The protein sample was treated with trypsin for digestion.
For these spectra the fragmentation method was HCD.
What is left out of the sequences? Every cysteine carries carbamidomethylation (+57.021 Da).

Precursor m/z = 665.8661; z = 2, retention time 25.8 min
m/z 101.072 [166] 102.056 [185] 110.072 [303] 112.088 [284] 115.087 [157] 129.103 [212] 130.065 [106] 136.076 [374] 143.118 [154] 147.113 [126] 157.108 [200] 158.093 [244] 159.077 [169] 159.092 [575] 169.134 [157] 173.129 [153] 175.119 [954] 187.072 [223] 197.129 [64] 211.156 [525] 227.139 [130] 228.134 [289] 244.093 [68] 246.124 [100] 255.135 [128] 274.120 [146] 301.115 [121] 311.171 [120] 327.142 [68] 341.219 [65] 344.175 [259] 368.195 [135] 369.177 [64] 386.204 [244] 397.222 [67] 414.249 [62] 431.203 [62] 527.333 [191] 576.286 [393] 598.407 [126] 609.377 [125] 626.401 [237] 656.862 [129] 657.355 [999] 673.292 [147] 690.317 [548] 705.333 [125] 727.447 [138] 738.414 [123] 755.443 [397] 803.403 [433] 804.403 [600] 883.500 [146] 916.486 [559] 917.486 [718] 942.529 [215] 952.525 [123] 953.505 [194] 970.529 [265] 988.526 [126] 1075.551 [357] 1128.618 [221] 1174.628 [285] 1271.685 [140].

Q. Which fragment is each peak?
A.
175.12 → y1 +R
576.29 → y4 +QSW
705.33 → y5 +E
804.40 → y6 +V
917.49 → y7 +I
988.53 → y8 +A
1075.55 → y9 +S
1174.63 → y10 +V
414.25 → b4
527.33 → b5 +I
626.40 → b6 +V
755.44 → b7 +E
883.50 → b8 +Q
970.53 → b9 +S
157.11 → y1-H2O
158.09 → y1-NH3
344.18 → y2-NH3
431.20 → y3-NH3
397.22 → b4-NH3
609.38 → b6-NH3
738.41 → b7-NH3
952.53 → b9-H2O
953.51 → b9-NH3
598.41 → a6
727.45 → a7
656.86 → p-H2O²⁺
657.36 → p-NH3²⁺
159.08 → internal-SA
246.12 → internal-SW-CO
274.12 → internal-SW
101.07 → imm Q
102.06 → imm E
112.09 → imm R-NH3
159.09 → imm W

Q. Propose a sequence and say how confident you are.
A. RVSAIVEQSWR (near certain)

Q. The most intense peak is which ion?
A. The annotation at m/z 657.355 is p-NH3²⁺, which stands for the whole peptide after loss of ammonia.

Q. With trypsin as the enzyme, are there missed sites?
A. Cleavage did not occur after R1; the total is 1.

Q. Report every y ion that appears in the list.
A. y1, y4, y5, y6, y7, y8, y9 and y10.

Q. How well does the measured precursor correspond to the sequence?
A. The m/z should be 665.8649 in theory, so the error is +1.7 ppm.